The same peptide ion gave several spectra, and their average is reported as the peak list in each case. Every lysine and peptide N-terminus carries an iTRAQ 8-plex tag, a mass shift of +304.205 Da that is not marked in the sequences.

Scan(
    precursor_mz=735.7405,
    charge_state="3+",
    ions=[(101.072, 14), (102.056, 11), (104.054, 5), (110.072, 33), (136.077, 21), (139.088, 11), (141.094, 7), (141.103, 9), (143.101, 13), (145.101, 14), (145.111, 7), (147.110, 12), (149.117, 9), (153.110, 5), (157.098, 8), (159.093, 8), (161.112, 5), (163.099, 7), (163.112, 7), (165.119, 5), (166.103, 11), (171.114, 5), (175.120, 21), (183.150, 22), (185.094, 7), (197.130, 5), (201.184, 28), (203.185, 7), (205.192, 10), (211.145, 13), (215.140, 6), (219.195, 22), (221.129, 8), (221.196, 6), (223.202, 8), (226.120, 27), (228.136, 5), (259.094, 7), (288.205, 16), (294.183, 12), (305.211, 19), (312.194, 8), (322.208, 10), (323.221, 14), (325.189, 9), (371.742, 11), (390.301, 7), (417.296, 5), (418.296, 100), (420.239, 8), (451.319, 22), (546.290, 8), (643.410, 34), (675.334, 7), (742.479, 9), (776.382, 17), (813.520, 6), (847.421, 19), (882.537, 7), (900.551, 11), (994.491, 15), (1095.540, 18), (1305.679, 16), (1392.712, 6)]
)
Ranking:
#1 LPQVASPLTFATEEEIR (0.99)
Mods: only the fixed ones
Calculated mass: 2204.1996 Da
Backbone bonds with an ion: 13 of 16
From protein: Proline--tRNA ligase (proS, P16659)
Stretches of unproven order: P2-Q3, P7-L8
Interpreted peaks: 101.072: imm(Q), 102.056: imm(E), 175.120: y1, 288.205: y2, 294.183: int. PLT-H2O, 305.211: tag ion, 312.194: int. PLT, 325.189: int. PQV, 390.301: a1, 418.296: b1, 546.290: y4, 643.410: b3, 675.334: y5, 742.479: b4, 776.382: y6, 813.520: b5, 847.421: y7, 882.537: b6-H2O, 900.551: b6, 994.491: y8, 1095.540: y9, 1305.679: y11, 1392.712: y12

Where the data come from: The analysed material came from Escherichia coli. The data were collected using HCD fragmentation.